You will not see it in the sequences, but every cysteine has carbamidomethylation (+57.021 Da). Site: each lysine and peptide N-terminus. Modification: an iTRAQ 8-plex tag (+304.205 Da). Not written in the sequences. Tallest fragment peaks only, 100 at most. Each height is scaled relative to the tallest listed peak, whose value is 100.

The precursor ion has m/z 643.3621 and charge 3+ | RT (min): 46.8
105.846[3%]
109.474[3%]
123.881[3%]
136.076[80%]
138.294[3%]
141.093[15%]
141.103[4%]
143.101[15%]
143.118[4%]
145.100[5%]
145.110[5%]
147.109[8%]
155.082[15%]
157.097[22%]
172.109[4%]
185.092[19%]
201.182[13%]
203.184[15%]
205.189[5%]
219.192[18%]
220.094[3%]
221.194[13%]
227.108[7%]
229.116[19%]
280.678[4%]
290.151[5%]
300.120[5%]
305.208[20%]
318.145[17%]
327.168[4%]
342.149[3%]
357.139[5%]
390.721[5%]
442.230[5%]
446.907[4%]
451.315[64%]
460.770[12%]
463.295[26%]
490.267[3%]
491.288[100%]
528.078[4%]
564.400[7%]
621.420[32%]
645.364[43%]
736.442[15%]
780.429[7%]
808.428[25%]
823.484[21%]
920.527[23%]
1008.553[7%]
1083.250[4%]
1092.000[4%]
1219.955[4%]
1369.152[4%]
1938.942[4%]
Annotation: 136.076: imm. Y, 155.082: internal-PG, 157.097: internal-SP-28, 185.092: internal-SP, 300.120: internal-PSD, 305.208: cleaved tag, 318.145: internal-PGY, 357.139: internal-PSDG, 451.315: y_1, 460.770: y_6^2, 463.295: a_1, 491.288: b_1, 564.400: y_2, 621.420: y_3, 645.364: b_3, 736.442: y_4, 780.429: a_4, 808.428: b_4, 823.484: y_5, 920.527: y_6, 1008.553: b_6
Assignment: WPGYLSPSDGIK (confidence 99%)
Modified residues: only the fixed ones | Error: -1.0 ppm | Matched intensity: 72% | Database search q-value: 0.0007 | Observed mass: 1927.064 Da | Residues whose order the peaks leave open: P2-G3, L5-S6

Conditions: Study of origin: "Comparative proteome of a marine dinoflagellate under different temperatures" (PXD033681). The sample comes from Prorocentrum donghaiense. Experimental condition: material: cells; medium: K medium in filtered seawater (30 psu); itraq mix: 19, 22, 25 and 28 °C, two biological replicates each. Protein cleavage by trypsin. Spectra were recorded on Q Exactive using HCD fragmentation.